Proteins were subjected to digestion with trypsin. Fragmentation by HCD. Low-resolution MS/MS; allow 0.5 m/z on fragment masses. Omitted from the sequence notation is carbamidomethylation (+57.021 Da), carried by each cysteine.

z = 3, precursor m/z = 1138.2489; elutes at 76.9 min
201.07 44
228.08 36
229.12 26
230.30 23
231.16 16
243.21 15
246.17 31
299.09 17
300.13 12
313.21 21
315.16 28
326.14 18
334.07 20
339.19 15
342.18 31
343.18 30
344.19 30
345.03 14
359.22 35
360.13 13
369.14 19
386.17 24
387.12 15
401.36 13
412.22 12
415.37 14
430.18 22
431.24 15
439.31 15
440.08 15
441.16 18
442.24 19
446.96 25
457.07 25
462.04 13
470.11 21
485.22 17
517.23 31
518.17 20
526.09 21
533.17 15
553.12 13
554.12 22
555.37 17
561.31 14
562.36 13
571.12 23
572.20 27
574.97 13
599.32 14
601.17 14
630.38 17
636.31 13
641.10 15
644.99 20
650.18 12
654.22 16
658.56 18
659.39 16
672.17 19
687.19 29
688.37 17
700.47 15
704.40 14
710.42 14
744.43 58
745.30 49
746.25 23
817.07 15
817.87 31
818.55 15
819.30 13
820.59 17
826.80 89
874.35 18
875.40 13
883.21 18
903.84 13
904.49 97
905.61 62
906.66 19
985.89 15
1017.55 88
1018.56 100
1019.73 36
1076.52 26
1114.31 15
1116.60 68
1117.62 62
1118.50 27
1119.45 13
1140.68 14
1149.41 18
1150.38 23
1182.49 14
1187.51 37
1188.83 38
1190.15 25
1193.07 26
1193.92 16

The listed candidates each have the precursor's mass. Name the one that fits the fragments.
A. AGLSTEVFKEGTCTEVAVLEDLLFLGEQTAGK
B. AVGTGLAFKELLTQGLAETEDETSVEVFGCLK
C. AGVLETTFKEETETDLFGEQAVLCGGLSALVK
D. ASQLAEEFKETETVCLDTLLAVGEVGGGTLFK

C
Matched b and y ions stand at 5 for A, 3 for B, 23 for C and 1 for D.

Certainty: very high
Peak assignments: 904.49 = y9 | 826.80 = b15++ | 1017.55 = y10 | 1116.60 = y11 | 905.61 = y9 M+1 | 744.43 = y8 | 1187.51 = y12 or b11-H2O | 228.08 = b3 | 359.22 = y3 | 246.17 = y2 | 517.23 = y5 | 342.18 = y3-NH3 | 344.19 = y7++ | 1076.52 = b10 | 430.18 = y4 | 313.21 = a4 | 442.24 = a5 | 630.38 = y6 | 819.30 = b8 | 412.22 = y4-H2O